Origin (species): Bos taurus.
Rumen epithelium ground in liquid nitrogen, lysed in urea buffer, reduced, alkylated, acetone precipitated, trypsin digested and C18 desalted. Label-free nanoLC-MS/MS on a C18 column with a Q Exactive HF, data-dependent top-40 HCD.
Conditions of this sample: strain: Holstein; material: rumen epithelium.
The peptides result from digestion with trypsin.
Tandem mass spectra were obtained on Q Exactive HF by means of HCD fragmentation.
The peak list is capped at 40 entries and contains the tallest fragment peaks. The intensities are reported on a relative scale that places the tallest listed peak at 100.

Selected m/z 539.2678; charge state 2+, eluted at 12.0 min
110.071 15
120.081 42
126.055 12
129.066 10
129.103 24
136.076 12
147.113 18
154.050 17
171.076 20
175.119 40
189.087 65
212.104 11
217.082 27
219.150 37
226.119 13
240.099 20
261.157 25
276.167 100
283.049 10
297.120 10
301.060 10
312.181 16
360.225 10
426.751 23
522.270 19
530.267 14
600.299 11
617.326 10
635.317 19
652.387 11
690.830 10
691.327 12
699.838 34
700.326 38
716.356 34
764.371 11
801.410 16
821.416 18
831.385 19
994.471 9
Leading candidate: QQGFQEVNK
Estimated probability: 0.99
PTMs: none; Theoretical neutral mass: 1076.5251 Da; Matched intensity: 23%; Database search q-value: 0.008; From protein: Sciellin (SCEL, A0A3Q1LGF4); Residues the ladder does not order: G3-F4, Q5-E6
Peak assignments: {"imm. F": 120.081, "y1-H2O": 129.103, "y1": 147.113, "b2-NH3": 240.099, "y2": 261.157, "b3-NH3": 297.120, "y3": 360.225, "prec-H2O^2": 530.267, "y5-NH3": 600.299, "y5": 617.326, "y7": 821.416}